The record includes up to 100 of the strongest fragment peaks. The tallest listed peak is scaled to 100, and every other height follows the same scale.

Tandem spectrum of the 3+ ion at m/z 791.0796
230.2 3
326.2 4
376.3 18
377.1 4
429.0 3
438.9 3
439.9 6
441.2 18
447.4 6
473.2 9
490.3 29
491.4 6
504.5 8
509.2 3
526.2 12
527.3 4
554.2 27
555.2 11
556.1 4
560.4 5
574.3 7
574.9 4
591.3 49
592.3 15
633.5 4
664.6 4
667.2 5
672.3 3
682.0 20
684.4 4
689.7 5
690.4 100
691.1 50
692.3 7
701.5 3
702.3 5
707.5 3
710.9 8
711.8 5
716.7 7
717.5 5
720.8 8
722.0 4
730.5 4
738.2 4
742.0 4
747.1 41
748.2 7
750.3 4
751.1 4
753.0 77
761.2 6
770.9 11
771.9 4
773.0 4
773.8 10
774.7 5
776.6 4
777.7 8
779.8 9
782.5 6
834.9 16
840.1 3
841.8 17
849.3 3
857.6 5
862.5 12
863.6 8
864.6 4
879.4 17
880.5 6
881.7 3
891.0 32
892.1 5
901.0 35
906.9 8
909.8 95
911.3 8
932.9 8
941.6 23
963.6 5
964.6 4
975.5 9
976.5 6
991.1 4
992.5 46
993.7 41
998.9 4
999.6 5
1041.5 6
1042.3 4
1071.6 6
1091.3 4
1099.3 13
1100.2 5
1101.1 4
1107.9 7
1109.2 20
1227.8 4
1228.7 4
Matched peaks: 376.3 [y1 +K[+229.1629]]; 490.3 [y2 +N]; 591.3 [y3 +T]; 690.4 [y4 +V]; 747.1 [y12^2+]; 909.8 [y15^2+ +PVE]; 441.2 [b3 +YYN]; 554.2 [b4 +I]; 750.3 [b6 +PV]; 879.4 [b7 +E]; 992.5 [b8 +I]; 841.8 [b15^2+]; 891.0 [b16^2+ +V]; 941.6 [b17^2+ +T]; 473.2 [y2-17]; 574.3 [y3-17]; 975.5 [b8-17]; 526.2 [a4]; 377.1 [y1 isotope]; 491.4 [y2 isotope]; 555.2 [b4 isotope]; 592.3 [y3 isotope]; 880.5 [b7 isotope]; 976.5 [b8-17 isotope]
ID: YYNIPVEIPAGFEMGVTNK[+229.1629]
Estimated confidence: 99%
PTMs: a TMT 6/10/11-plex tag on K19
Chemical formula: C107[13C]4H168N23[15N]O31S
Monoisotopic mass: 2370.2133 Da
Mass error: +1.6 ppm
Explained intensity: 49%
Bond coverage: 9 of 18
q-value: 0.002
Measured neutral mass: 2370.217 Da
Order not fixed by the main ion series: Y1-N3, P5-V6, P9-G15

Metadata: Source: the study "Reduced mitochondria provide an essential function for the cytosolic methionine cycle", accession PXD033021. Organism: Paratrimastix pyriformis. Experimental condition: material: cells; tmt channels: differential centrifugation subcellular fractions (LOPIT). Protease used: trypsin. Instrument = Orbitrap Fusion; fragmentation = CID. Low-resolution MS/MS; allow 0.5 m/z on fragment masses.